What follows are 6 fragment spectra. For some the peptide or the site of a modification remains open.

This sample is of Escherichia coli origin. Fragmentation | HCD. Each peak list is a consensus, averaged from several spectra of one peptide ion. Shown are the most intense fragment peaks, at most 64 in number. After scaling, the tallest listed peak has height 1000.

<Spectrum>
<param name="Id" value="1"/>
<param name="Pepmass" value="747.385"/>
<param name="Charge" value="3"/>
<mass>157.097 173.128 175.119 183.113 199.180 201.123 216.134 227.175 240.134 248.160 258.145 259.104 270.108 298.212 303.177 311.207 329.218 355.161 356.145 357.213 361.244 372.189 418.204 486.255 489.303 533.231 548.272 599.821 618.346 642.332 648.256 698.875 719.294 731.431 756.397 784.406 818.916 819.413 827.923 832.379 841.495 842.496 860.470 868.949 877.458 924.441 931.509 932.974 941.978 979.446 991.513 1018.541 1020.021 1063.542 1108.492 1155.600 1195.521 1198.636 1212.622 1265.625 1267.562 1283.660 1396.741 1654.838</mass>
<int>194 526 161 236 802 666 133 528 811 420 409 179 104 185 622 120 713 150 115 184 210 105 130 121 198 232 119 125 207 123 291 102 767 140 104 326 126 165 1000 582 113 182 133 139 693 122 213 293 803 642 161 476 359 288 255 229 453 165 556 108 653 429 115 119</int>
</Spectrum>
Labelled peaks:
| m/z | ion |
|---|---|
| 240.134 | b3-H2O |
| 329.218 | a4 |
| 201.123 | b2 |
| 1212.622 | y11 |
| 173.128 | a2 |
| 1018.541 | y9 |
| 1283.660 | y12 |
| 248.160 | y2 |
| 258.145 | b3 |
| 183.113 | b2-H2O |
| 1155.600 | y10 |
| 931.509 | y8 |
| 361.244 | y3 |
| 618.346 | y5 |
| 489.303 | y4 |
| 357.213 | b4 |
| 819.413 | y16-H2O++ |
| 731.431 | y6 |
| 868.949 | y17-H2O++ |
| 860.470 | y7 |
| 642.332 | y12++ |
| 486.255 | b5 |
| 1396.741 | y13 |
| 698.875 | y13++ |
Best match: LSGVEVSGN(deam)LAGHSAEIEQLTK
ID confidence: firm, 99%
Source protein: Outer membrane protein assembly factor BamA (bamA, P0A940)
Organism: Escherichia coli
Order not fixed by the main ion series: L1-S2, V6-N9, T21-K22

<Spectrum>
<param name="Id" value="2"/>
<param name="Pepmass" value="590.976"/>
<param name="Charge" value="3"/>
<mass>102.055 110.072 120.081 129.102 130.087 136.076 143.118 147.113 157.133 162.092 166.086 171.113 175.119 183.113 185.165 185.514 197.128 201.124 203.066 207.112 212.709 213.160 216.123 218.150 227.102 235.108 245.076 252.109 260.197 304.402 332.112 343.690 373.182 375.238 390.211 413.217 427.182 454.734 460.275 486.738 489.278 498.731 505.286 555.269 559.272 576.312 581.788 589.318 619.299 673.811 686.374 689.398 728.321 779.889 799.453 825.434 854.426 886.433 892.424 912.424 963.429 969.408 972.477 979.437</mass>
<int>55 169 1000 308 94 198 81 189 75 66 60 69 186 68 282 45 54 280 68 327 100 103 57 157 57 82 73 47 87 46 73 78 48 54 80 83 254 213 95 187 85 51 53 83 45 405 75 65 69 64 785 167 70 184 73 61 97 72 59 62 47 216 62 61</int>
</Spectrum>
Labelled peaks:
| m/z | ion |
|---|---|
| 686.374 | y6 |
| 129.102 | y1-H2O |
| 427.182 | internal PEAE |
| 147.113 | y1 |
| 486.738 | b8++ |
| 110.072 | Imm-H |
| 460.275 | y4 |
| 130.087 | y1-NH3 |
| 260.197 | y2 |
| 413.217 | b7++ |
| 343.690 | y6++ |
| 799.453 | y7 |
| 589.318 | y5 |
| 972.477 | b8 |
| 825.434 | b7 |
| 102.055 | Imm-E |
Best match: MKHTVEVM(ox)IPEAEIK
ID confidence: firm, 98%
Source protein: Hypoxanthine phosphoribosyltransferase (hpt, P0A9M2)
Organism: Escherichia coli
Order not fixed by the main ion series: M1-V7, A12-E13

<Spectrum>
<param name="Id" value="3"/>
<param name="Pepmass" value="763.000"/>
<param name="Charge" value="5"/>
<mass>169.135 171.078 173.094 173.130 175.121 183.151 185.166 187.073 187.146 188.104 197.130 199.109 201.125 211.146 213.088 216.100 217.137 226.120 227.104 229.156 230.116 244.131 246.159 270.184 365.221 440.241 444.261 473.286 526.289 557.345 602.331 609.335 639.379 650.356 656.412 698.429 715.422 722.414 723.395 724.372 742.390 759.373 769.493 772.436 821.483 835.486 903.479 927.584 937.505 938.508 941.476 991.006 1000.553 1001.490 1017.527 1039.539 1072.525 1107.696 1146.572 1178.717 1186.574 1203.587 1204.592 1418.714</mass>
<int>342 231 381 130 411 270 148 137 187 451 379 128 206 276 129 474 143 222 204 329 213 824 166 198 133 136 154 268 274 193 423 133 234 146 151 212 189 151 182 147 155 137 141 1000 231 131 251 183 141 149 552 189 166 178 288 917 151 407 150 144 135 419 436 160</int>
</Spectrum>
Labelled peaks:
| m/z | ion |
|---|---|
| 772.436 | y7 |
| 1204.592 | y11 isotope |
| 602.331 | y5 |
| 1203.587 | y11 |
| 175.121 | y1 |
| 1017.527 | y9 |
| 526.289 | internal PVSEL |
| 473.286 | y4 |
| 903.479 | y8 |
| 639.379 | internal PVSELI |
| 715.422 | y6 |
| 246.159 | y2 |
| 1146.572 | y10 |
| 1186.574 | y11-NH3 |
Best match: LRTHTTMN(deam)LTELKNTPVSELITLGENMGLENLAR
ID confidence: tentative, 45%
Competing matches: LRTHTTMNLTELKN(deam)TPVSELITLGENMGLENLAR - tentative, 40%
The site of the modification is ambiguous.

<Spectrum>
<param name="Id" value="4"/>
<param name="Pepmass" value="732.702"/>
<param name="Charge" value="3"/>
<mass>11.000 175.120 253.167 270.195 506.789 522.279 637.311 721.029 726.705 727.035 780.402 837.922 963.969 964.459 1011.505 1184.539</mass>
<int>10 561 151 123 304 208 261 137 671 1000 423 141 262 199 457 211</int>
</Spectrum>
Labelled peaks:
| m/z | ion |
|---|---|
| 727.035 | p-NH3+++ |
| 726.705 | p-H2O+++ |
| 175.120 | y1 |
| 1011.505 | b18++ |
| 780.402 | y14++ |
| 506.789 | y9++ |
| 963.969 | y17++ |
| 637.311 | b5 |
| 1184.539 | b10 |
| 522.279 | b4 |
| 964.459 | y17++ isotope |
| 253.167 | b2-NH3 |
| 837.922 | y15++ |
| 270.195 | b2 |
Best match: LRHDDAYTPDNVAGKRPDR
ID confidence: good, 90%
Source protein: UPF0313 protein YgiQ (ygiQ, Q46861)
Organism: Escherichia coli
Order not fixed by the main ion series: L1-R2, H3-D4, A6-D10, N11-D18

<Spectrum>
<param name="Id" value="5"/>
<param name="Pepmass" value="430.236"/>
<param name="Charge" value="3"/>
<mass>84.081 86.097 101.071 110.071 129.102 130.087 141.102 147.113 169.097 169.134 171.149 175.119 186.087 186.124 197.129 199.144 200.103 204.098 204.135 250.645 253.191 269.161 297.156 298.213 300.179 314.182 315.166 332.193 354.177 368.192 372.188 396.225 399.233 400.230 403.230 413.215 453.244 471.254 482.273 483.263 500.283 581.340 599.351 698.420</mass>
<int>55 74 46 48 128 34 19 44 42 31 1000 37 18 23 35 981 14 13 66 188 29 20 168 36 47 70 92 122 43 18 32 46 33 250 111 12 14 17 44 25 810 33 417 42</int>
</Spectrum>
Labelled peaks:
| m/z | ion |
|---|---|
| 500.283 | y5 |
| 599.351 | y6 |
| 250.645 | y5++ |
| 297.156 | internal PAQ |
| 129.102 | y1-H2O |
| 332.193 | y3 |
| 403.230 | y4 |
| 315.166 | y3-NH3 |
| 314.182 | y3-H2O |
| 204.135 | y2 |
| 84.081 | Imm-K-NH3 |
| 300.179 | y6++ |
| 396.225 | internal VPAQ |
| 101.071 | Imm-Q |
| 147.113 | y1 |
| 354.177 | internal PAQG |
| 698.420 | y7 |
| 298.213 | internal VVV |
| 130.087 | y1-NH3 |
| 186.124 | y2-H2O |
Best match: M(ox)ESKVVVPAQGK
ID confidence: firm, 99%
Source protein: Isocitrate dehydrogenase [NADP] (icd, P08200)
Organism: Escherichia coli
Order not fixed by the main ion series: M1-V5

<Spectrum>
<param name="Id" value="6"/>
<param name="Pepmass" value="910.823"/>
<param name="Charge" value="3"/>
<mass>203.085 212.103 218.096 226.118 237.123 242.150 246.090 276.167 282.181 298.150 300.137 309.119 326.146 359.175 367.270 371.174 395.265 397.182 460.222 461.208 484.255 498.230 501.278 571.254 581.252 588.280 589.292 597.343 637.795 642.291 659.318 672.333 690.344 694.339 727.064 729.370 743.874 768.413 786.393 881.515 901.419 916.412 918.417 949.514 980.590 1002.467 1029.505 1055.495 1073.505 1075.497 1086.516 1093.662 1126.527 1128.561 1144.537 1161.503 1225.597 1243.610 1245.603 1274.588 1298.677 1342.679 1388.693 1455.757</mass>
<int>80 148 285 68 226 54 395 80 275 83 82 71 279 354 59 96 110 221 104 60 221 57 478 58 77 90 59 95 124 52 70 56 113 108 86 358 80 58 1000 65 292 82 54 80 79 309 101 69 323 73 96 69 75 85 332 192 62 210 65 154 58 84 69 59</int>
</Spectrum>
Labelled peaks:
| m/z | ion |
|---|---|
| 237.123 | y2 |
| 484.255 | b5 |
| 371.174 | b4 |
| 597.343 | b6 |
| 300.137 | b3 |
| 203.085 | b2 |
Best match: MAPALLTGNTIVIKPSEFTPNNAIAF
ID confidence: tentative, 60%